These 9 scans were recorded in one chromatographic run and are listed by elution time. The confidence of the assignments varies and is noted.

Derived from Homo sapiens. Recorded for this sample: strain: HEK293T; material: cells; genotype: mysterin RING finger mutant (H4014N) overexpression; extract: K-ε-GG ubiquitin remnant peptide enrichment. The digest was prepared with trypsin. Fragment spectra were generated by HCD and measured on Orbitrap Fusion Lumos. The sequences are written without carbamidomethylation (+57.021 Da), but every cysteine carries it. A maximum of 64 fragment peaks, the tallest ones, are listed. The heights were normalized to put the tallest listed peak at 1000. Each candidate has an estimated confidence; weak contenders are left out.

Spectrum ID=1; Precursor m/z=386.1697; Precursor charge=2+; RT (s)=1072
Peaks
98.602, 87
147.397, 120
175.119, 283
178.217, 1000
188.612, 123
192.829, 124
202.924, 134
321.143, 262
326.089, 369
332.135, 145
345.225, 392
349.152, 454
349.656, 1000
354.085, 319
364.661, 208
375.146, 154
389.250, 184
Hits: unknown
Measured neutral mass: 770.325 Da

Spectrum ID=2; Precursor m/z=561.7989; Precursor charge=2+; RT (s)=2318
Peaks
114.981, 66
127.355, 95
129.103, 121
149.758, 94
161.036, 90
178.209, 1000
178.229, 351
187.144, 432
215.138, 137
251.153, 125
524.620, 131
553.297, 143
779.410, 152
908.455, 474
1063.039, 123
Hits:
1) TLENTK[GG]FR | medium
Measured neutral mass: 1121.583 Da
Ions assigned: 187.144 = a2+ | 215.138 = b2+ | 779.410 = y5+ | 908.455 = y6+

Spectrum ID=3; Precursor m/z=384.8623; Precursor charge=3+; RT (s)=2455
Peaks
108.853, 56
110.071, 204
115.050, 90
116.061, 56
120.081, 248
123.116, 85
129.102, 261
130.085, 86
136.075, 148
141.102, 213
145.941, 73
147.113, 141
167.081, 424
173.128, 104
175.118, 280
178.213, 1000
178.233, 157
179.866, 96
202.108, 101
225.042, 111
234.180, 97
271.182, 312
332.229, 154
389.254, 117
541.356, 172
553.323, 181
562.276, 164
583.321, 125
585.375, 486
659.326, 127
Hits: not identified
Measured neutral mass: 1151.565 Da

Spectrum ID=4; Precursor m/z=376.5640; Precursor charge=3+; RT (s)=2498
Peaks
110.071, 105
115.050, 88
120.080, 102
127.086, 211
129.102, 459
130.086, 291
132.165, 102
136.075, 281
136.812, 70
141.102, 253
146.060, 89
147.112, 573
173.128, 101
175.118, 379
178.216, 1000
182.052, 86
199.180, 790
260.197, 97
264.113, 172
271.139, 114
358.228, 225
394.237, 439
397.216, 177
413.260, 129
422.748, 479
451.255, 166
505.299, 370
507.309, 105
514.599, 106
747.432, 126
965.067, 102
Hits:
1) LIGPK[GG]GSTLK | fairly high
Protein's organism: Homo sapiens
Measured neutral mass: 1126.670 Da
Order taken from the database: G6-T8
Ions assigned: 129.102 = y1-H2O+ | 130.086 = y1-NH3+ | 147.112 = y1+ | 199.180 = a2+ | 260.197 = y2+ | 397.216 = int. GPK[GG] | 422.748 = y7++ | 451.255 = y8++ | 505.299 = y5+ | 747.432 = y6+

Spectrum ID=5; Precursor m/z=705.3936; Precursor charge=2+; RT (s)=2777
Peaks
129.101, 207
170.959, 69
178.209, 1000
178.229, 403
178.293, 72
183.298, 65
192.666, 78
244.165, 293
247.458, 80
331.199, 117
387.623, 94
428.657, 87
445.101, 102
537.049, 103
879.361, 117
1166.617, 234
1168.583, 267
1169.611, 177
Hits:
1) KICERVHRSPK | fairly high
Protein's organism: Homo sapiens
Measured neutral mass: 1408.773 Da
Order taken from the database: K1-I2, C3-R8, P10-K11
Ions assigned: 129.101 = y1-H2O+ | 244.165 = y2+ | 331.199 = y3+ | 1166.617 = b9+ | 1168.583 = y9+

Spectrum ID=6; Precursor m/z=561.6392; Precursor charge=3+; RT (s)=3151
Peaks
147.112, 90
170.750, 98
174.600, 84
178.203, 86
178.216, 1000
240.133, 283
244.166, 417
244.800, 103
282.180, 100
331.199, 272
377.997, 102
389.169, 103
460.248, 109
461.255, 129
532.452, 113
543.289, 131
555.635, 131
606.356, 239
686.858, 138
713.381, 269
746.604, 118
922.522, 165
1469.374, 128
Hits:
1) KKVNEEK[GG]DGPISPK | very low
2) K[GG]KVNEEKDGPISPK | very low
3) KK[GG]VNEEKDGPISPK | very low
Too few site-determining ions to place the modification firmly.
Protein's organism: Homo sapiens
Measured neutral mass: 1681.896 Da
Ions assigned for the leading candidate: 147.112 = y1+ | 244.166 = y2+ | 331.199 = y3+ | 543.289 = b8++ | 555.635 = parent-H2O+++ | 713.381 = y7+

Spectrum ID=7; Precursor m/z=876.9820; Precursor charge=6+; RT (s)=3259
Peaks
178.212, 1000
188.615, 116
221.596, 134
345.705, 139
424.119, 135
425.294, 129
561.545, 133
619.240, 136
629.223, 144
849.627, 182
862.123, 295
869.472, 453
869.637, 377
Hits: none found
Measured neutral mass: 5255.848 Da

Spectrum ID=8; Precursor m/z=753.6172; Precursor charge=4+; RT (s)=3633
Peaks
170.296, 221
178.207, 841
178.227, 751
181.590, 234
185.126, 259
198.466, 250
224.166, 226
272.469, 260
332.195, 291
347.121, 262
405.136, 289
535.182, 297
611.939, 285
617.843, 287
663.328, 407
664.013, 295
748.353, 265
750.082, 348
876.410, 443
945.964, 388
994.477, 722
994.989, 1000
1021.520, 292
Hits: none found
Measured neutral mass: 3010.440 Da

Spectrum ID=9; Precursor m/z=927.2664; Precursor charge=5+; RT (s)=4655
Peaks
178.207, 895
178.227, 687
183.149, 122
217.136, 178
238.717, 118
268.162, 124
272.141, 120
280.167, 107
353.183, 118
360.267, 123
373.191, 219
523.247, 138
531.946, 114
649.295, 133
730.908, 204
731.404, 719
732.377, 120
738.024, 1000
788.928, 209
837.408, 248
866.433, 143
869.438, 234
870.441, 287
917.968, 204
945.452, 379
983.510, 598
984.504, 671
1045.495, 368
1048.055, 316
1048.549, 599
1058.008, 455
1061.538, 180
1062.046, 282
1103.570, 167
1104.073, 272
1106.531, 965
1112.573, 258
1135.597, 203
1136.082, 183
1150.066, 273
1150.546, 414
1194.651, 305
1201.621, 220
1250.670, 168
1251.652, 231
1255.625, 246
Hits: not identified
Measured neutral mass: 4631.296 Da